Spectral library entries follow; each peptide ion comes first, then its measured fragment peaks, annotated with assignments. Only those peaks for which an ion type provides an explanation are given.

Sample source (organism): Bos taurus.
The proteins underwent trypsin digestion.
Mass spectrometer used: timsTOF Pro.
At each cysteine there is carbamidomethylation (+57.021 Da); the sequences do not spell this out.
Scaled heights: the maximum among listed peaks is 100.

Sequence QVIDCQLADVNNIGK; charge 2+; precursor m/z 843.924
200.140	5	a2
228.134	7	b2
341.211	3	b3
404.119	5	internal DCQ
431.258	6	y4
438.230	2	b4-H2O
439.217	8	b4-NH3
456.242	11	b4
517.199	9	internal IDCQ
528.272	3	y5-NH3
545.302	19	y5
616.268	8	b5
616.306	4	y11^2
644.364	15	y6
665.296	4	y12-NH3^2
727.298	12	b6-NH3
742.369	2	y7-NH3
744.326	8	b6
759.389	18	y7
813.402	5	y8-NH3
829.414	2	a7
830.426	49	y8
840.387	19	b7-NH3
857.410	14	b7
910.421	5	b8-H2O
925.513	3	y9-H2O
926.479	2	y9-NH3
928.445	8	b8
943.509	26	y9
1026.451	6	b9-NH3
1054.549	3	y10-NH3
1071.574	5	y10
1072.568	6	y10 13C
1231.594	3	y11
1346.620	13	y12
1459.712	23	y13
1686.836	100	p
Match confidence: confident

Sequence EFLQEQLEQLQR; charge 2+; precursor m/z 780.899
249.125	17	a2
259.105	12	b2-H2O
303.170	15	y2
386.161	11	internal QEQ
416.258	34	y3
500.253	14	b4-H2O
518.259	10	b4
544.310	31	y4
586.296	30	y9^2
629.289	17	b5-H2O
630.282	21	b5-NH3
647.303	20	b5
656.342	12	y5-NH3
673.357	30	y5
757.337	19	b6-H2O
772.398	31	p-NH3^2
775.352	37	b6
786.442	100	y6
871.428	19	b7-NH3
914.496	31	y7
1026.520	25	y8-NH3
1043.537	46	y8
1145.552	10	b9
1171.597	76	y9
Match confidence: confident